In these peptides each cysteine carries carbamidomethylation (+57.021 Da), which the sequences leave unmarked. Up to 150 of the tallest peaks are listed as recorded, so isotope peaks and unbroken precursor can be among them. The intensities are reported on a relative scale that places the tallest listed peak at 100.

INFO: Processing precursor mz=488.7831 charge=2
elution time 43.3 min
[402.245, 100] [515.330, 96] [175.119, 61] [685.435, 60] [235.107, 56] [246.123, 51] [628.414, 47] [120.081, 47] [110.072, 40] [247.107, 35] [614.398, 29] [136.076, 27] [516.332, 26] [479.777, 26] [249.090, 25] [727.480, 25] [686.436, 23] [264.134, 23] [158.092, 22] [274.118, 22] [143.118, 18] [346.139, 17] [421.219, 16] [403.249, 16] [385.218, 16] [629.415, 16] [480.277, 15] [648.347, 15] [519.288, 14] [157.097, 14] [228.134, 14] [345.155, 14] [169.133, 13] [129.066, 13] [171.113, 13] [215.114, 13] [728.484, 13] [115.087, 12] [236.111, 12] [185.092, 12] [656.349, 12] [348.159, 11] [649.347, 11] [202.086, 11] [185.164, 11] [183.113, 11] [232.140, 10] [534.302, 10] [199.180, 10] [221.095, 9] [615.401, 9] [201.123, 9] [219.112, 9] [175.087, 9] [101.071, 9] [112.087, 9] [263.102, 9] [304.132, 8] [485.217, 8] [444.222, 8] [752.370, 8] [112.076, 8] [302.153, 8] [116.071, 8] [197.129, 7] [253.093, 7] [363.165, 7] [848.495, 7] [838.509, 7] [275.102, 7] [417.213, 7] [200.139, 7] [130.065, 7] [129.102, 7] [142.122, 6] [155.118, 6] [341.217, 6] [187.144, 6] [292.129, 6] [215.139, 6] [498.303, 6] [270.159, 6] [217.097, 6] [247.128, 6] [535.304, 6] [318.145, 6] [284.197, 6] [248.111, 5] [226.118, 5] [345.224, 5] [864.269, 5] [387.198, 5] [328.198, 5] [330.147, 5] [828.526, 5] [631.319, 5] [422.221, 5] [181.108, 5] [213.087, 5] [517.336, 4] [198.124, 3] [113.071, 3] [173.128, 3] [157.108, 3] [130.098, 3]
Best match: QYAVIGLGR
Estimated confidence: high
Could also be: none
PTMs: none; Elemental formula: C44H73N13O12; Monoisotopic mass: 975.5502 Da; Mass error: +1.5 ppm; Matched intensity: 52%; Bond coverage: 8 of 8; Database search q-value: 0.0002; Source protein: TrkA family potassium uptake protein (Synpcc7942_1081, Q31PA8); Observed mass: 975.552 Da
Peak labels:
101.071	a1
112.087	imm. R-NH3
136.076	imm. Y
143.118	int(AV-CO)
157.108	y1-H2O
158.092	y1-NH3
171.113	int(AV)
175.119	y1
215.114	y2-NH3
228.134	int(GLG)
232.140	y2
235.107	int(YA)
236.111	int(YA) M+1
264.134	a2
274.118	b2-H2O
275.102	b2-NH3
284.197	int(AVI)
292.129	b2
328.198	y3-NH3
341.217	int(AVIG)
345.155	b3-H2O
345.224	y3
346.139	b3-NH3
363.165	b3
385.218	y4-NH3
402.245	y4
403.249	y4 M+1
444.222	b4-H2O
479.777	precursor-H2O²⁺
480.277	precursor-H2O²⁺ M+1
498.303	y5-NH3
515.330	y5
516.332	y5 M+1
517.336	y5 M+2
614.398	y6
615.401	y6 M+1
685.435	y7
686.436	y7 M+1
848.495	y8

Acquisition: Origin (species): Synechococcus elongatus PCC 7942 = FACHB-805. The sample: strain: PCC 7942; material: isolated thylakoid membranes; genotype: wild type; medium: BG11; treatment: growth light (40 µmol photons m-2 s-1); time: 14 days. Cleaved with trypsin. The experiment used Q Exactive as its mass spectrometer.